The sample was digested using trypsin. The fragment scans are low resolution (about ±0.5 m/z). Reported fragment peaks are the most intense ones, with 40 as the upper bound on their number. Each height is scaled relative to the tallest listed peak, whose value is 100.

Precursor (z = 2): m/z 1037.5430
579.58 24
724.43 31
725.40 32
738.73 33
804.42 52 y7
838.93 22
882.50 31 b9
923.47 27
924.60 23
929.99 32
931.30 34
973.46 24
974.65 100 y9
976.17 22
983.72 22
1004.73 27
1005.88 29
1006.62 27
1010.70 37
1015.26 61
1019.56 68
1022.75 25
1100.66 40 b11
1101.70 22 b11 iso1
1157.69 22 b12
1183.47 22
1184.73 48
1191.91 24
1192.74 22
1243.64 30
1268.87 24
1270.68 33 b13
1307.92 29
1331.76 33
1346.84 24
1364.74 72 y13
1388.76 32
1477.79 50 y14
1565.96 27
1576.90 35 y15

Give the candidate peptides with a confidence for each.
{"EIGVVVLGDFAGIDEGQTVR": 0.99}

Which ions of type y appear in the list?
y7, y9, y13, y14 and y15.